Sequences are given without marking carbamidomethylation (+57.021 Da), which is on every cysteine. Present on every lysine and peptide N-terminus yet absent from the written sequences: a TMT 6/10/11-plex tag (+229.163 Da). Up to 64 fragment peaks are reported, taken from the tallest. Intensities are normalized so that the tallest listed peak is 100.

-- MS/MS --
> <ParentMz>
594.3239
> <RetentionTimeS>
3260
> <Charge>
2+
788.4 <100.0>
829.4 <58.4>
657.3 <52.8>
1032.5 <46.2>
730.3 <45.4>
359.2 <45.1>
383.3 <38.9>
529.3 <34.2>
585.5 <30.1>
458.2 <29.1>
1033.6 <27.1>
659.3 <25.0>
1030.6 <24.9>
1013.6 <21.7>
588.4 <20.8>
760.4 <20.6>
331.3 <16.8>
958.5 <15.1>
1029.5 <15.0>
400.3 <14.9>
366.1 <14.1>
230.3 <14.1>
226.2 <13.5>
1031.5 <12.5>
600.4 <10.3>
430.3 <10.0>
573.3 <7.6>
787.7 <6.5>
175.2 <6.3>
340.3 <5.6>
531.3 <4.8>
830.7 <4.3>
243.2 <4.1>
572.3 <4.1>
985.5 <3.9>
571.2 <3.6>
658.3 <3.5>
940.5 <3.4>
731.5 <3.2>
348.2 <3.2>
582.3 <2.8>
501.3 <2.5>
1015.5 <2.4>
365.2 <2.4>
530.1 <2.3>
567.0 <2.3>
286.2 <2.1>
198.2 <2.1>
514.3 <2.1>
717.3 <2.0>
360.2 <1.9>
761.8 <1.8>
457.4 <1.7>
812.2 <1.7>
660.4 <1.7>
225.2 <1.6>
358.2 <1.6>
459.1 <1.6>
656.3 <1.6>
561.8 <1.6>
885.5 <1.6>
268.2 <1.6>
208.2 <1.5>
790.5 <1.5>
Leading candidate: EVAAGMPQR, 99%
Modified residues: only the fixed ones
Calculated mass: 1186.6331 Da
Precursor mass error: +0.1 ppm
Bonds covered: 7 of 8
Source protein: Xanthine dehydrogenase (PAPYR_7178, A0ABQ8UI25)
Position in protein: 410-418
Taxon: Paratrimastix pyriformis
Observed mass: 1186.633 Da
Peaks accounted for:
m/z 175.2: y1
m/z 400.3: y3
m/z 531.3: y4
m/z 588.4: y5
m/z 659.3: y6
m/z 730.3: y7
m/z 366.1: y7++
m/z 829.4: y8
m/z 359.2: b1
m/z 458.2: b2
m/z 529.3: b3
m/z 600.4: b4
m/z 657.3: b5
m/z 788.4: b6
m/z 1013.6: b8
m/z 286.2: y2-NH3
m/z 514.3: y4-NH3
m/z 571.2: y5-NH3
m/z 582.3: b4-H2O
m/z 331.3: a1
m/z 430.3: a2
m/z 501.3: a3
m/z 572.3: a4
m/z 760.4: a6
m/z 985.5: a8
m/z 585.5: precursor-H2O++
m/z 360.2: b1 M+1
m/z 459.1: b2 M+1
m/z 530.1: b3 M+1
m/z 658.3: b5 M+1
m/z 660.4: y6 M+1

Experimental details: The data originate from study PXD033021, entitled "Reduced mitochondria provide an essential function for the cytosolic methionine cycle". The biological material was derived from Paratrimastix pyriformis. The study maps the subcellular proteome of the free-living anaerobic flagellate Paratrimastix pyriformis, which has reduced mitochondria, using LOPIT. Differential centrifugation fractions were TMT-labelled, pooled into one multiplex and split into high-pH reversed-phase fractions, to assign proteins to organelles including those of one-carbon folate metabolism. Sample conditions: material: cells; tmt channels: differential centrifugation subcellular fractions (LOPIT). enzyme=trypsin. Fragment spectra were generated by CID and measured on Orbitrap Fusion. Low-resolution MS/MS; allow 0.5 m/z on fragment masses.